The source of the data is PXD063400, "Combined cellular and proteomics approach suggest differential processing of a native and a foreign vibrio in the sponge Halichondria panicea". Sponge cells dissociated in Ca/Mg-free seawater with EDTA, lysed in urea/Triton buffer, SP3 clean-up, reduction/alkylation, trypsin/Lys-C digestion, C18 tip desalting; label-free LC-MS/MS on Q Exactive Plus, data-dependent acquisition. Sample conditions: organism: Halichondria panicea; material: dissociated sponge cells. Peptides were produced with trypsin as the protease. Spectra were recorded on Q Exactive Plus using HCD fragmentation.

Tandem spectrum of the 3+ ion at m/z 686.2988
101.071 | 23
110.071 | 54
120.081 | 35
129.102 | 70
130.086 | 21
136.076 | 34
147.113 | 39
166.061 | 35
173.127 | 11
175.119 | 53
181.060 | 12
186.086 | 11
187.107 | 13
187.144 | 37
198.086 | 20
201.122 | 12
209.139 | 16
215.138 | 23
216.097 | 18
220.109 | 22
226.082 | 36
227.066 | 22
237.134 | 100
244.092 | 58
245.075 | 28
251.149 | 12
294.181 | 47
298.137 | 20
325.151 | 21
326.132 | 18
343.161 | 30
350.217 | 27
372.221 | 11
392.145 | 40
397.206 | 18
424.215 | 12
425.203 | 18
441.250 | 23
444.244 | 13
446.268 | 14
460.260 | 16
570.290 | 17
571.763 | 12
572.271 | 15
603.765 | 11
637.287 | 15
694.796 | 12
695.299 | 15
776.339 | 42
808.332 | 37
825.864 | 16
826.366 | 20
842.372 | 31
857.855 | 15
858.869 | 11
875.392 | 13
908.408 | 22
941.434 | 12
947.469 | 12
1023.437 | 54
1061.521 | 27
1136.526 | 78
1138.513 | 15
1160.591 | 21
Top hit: QDVVYMDEM(+15.99)AHFDRER [80%]; QDVVYM(+15.99)DEMAHFDRER [10%]
Positional isomers that this scan does not fully resolve.
Measured neutral mass: 2055.875 Da
Ion assignments (top candidate): 175.12 -> y1 | 460.26 -> y3 | 603.77 -> y9^2 | 808.33 -> y12^2 | 244.09 -> b2 | 343.16 -> b3 | 776.34 -> y12-CH4SO^2 | 226.08 -> b2-H2O | 227.07 -> b2-NH3 | 325.15 -> b3-H2O | 326.13 -> b3-NH3 | 424.22 -> b4-H2O | 425.20 -> b4-NH3 | 101.07 -> a1 | 216.10 -> a2 | 110.07 -> imm. H | 120.08 -> imm. F | 136.08 -> imm. Y